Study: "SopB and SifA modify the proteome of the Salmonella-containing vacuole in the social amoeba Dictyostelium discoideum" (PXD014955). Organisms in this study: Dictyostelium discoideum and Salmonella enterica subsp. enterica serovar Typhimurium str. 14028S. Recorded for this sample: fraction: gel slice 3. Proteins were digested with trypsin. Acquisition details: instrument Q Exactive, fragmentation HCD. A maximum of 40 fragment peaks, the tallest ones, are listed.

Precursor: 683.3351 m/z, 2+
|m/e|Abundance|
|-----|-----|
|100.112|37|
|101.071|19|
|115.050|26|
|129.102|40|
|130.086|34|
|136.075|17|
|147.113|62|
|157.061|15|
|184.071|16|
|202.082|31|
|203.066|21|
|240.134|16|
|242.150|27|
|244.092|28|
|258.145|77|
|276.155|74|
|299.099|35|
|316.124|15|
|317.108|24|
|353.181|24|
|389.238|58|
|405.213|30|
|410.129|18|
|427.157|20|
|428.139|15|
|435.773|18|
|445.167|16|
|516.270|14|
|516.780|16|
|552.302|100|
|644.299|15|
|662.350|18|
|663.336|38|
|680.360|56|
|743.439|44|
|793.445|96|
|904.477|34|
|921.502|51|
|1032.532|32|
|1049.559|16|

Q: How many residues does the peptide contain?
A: The peptide has 12 residues.

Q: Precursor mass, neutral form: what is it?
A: Neutral mass = 2 × (m/z − 1.00728) = 1364.656 Da.

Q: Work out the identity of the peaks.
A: 101.071 [imm. Q], 115.050 [b2], 129.102 [y1-H2O], 130.086 [y1-NH3], 136.075 [imm. Y], 147.113 [y1], 184.071 [b3-H2O], 202.082 [b3], 203.066 [internal-SD], 242.150 [internal-QL], 244.092 [internal-DQ], 258.145 [y2-H2O], 276.155 [y2], 299.099 [b4-H2O], 317.108 [b4], 389.238 [y3], 405.213 [internal-LQY], 427.157 [b5-H2O], 428.139 [b5-NH3], 445.167 [b5], 552.302 [y4], 662.350 [y5-H2O], 663.336 [y5-NH3], 680.360 [y5], 793.445 [y6], 904.477 [y7-NH3], 921.502 [y7], 1032.532 [y8-NH3], 1049.559 [y8]

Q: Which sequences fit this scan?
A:
#1 GGSDQQLQYIEK (0.99)

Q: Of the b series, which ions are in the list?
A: b2, b3, b4 and b5.

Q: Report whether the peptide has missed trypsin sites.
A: Missed sites: 0.

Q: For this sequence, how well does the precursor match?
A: Against the calculated m/z of 683.3359, the error is -1.1 ppm.